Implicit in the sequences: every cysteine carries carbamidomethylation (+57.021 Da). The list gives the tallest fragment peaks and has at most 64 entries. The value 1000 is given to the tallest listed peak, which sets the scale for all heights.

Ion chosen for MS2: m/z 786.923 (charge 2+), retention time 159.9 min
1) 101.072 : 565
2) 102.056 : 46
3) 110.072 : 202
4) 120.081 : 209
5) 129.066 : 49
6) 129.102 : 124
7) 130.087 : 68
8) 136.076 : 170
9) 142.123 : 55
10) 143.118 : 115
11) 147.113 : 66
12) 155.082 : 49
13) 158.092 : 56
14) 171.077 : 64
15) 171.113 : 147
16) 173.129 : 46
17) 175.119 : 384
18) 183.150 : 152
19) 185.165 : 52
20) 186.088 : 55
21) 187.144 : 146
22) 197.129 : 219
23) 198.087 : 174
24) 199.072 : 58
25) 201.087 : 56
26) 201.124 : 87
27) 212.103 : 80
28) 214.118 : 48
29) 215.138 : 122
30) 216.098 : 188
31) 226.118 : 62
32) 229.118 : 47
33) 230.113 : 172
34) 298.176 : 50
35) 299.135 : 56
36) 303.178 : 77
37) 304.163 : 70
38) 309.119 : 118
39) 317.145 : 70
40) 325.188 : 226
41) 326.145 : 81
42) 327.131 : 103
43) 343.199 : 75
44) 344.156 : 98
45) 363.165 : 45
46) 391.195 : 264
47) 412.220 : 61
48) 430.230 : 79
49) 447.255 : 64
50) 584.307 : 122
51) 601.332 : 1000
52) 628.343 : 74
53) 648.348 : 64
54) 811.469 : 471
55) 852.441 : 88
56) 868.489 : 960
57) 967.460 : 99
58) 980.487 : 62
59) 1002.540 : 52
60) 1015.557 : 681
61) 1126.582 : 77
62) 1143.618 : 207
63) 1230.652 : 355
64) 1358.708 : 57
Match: LTQSQFGPIPISER
Match probability: 99%
Modifications: none; Formula: C70H113N19O22; Theoretical neutral mass: 1571.8308 Da; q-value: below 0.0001; Protein's organism: Bordetella bronchiseptica; Neutral mass: 1571.831 Da
Fragment ions:
1) 101.072 : 565 immonium Q
2) 102.056 : 46 immonium E
3) 110.072 : 202 ?
4) 120.081 : 209 immonium F
5) 129.066 : 49 ?
6) 129.102 : 124 ?
7) 130.087 : 68 ?
8) 136.076 : 170 ?
9) 142.123 : 55 ?
10) 143.118 : 115 ?
11) 147.113 : 66 ?
12) 155.082 : 49 int GP
13) 158.092 : 56 y1-NH3+
14) 171.077 : 64 ?
15) 171.113 : 147 ?
16) 173.129 : 46 int IS-CO
17) 175.119 : 384 y1+
18) 183.150 : 152 ?
19) 185.165 : 52 ?
20) 186.088 : 55 ?
21) 187.144 : 146 a2+
22) 197.129 : 219 b2-H2O+
23) 198.087 : 174 int QS-H2O
24) 199.072 : 58 ?
25) 201.087 : 56 ?
26) 201.124 : 87 int IS
27) 212.103 : 80 int TQ-H2O
28) 214.118 : 48 ?
29) 215.138 : 122 b2+
30) 216.098 : 188 int QS
31) 226.118 : 62 ?
32) 229.118 : 47 ?
33) 230.113 : 172 int TQ
34) 298.176 : 50 int PIS
35) 299.135 : 56 int TQS-H2O
36) 303.178 : 77 ?
37) 304.163 : 70 y2+
38) 309.119 : 118 ?
39) 317.145 : 70 int TQS
40) 325.188 : 226 b3-H2O+
41) 326.145 : 81 int QSQ-H2O
42) 327.131 : 103 ?
43) 343.199 : 75 b3+
44) 344.156 : 98 int QSQ
45) 363.165 : 45 int SQF
46) 391.195 : 264 y3+
47) 412.220 : 61 b4-H2O+
48) 430.230 : 79 b4+
49) 447.255 : 64 ?
50) 584.307 : 122 y5-NH3+
51) 601.332 : 1000 y5+
52) 628.343 : 74 ?
53) 648.348 : 64 ?
54) 811.469 : 471 y7+
55) 852.441 : 88 ?
56) 868.489 : 960 y8+
57) 967.460 : 99 ?
58) 980.487 : 62 ?
59) 1002.540 : 52 ?
60) 1015.557 : 681 y9+
61) 1126.582 : 77 y10-NH3+
62) 1143.618 : 207 y10+
63) 1230.652 : 355 y11+
64) 1358.708 : 57 y12+

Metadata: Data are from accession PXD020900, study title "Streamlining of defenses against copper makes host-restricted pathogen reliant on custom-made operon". The sample is from Bordetella bronchiseptica. Experimental condition: material: cells; medium: Stainer-Scholte medium. Protease used: trypsin. Instrument used: Q Exactive.